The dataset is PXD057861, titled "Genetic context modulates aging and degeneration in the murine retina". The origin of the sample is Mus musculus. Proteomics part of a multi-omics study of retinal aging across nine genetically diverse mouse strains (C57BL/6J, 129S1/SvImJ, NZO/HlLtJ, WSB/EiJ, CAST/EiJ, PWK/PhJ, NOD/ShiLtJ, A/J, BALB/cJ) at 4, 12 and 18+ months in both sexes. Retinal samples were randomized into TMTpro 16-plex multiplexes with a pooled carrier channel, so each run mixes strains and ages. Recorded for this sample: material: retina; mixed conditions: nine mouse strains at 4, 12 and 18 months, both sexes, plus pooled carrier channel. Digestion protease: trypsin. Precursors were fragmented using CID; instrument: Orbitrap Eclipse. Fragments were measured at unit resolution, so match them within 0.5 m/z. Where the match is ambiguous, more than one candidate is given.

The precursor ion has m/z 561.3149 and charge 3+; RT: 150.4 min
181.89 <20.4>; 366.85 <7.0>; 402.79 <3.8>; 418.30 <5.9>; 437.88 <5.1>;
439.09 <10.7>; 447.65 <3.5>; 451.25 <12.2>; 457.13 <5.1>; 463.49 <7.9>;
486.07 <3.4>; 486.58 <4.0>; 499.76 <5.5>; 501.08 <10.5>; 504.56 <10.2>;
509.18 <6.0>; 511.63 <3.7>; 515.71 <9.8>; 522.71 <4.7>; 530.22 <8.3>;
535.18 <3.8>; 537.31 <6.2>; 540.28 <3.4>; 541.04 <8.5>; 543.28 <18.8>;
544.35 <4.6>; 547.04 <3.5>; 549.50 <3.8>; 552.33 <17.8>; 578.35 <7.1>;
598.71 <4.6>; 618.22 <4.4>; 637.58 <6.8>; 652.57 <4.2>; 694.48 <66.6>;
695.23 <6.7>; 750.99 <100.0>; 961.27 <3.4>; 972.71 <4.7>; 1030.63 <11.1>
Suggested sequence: [+304.2071]-LC[+57.0215]PGGQLPFLLY (probable, 85%)
Precursor error: -0.3 ppm
Cleavages seen: 5 of 11
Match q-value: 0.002
Protein's organism: Mus musculus
Peptide ends: one end was not made by the enzyme
Fragment assignments: y1 181.89 | b1 418.30 | b7^2 515.71 | y4-H2O 537.31 | b2 578.35 | y5 652.57 | b10^2 694.48 | b11^2 750.99 | b7 1030.63